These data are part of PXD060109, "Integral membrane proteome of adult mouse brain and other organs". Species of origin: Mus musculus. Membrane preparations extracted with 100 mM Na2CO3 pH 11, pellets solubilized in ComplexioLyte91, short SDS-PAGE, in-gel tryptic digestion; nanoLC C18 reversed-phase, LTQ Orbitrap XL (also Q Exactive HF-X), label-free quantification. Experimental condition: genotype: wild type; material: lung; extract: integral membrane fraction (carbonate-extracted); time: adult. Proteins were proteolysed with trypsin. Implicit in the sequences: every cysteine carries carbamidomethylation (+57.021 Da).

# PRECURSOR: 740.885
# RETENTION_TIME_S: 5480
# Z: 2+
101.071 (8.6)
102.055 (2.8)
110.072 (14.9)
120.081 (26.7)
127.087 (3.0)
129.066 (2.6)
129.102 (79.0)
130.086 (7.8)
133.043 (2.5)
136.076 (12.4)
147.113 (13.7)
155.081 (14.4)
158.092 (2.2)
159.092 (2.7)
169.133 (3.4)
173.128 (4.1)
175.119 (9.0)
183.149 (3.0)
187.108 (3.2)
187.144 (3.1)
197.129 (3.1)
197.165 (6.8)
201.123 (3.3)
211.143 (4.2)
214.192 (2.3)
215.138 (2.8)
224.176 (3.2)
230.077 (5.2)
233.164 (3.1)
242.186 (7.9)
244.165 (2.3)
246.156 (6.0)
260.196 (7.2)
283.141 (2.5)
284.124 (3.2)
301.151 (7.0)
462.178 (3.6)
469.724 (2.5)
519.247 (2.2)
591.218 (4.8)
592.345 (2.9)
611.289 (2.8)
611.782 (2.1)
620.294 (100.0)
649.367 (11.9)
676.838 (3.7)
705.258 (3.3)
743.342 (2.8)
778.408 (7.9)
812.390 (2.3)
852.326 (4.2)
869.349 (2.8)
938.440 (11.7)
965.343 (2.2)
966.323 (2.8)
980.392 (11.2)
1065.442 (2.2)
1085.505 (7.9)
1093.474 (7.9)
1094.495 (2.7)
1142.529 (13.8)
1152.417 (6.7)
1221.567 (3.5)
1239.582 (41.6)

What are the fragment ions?
101.071 → imm(Q)
102.055 → imm(E)
120.081 → imm(F)
127.087 → int. PG-28
129.102 → y_1-18
130.086 → y_1-17
133.043 → imm(C(cam))
147.113 → y_1
155.081 → int. PG
183.149 → int. IP-28
211.143 → int. IP
214.192 → a_2
224.176 → b_2-18
242.186 → b_2
260.196 → y_2
462.178 → int. PGFC
469.724 → y_8(2+)
591.218 → int. PGFCE
592.345 → y_5
611.289 → b_11(2+)
611.782 → y_11-17(2+)
620.294 → y_11(2+)
649.367 → y_6
676.838 → y_12(2+)
778.408 → y_7
938.440 → y_8
1085.505 → y_9
1142.529 → y_10
1221.567 → b_11
1239.582 → y_11

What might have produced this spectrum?
KIPGFCEGGFQIK
P(correct): 0.99

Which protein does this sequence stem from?
Serine incorporator 3 (Serinc3, Q9QZI9), residues 67 to 79.

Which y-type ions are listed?
y1, y2, y5, y6, y7, y8, y9, y10, y11 and y12.

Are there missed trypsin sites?
Yes, 1: after K1.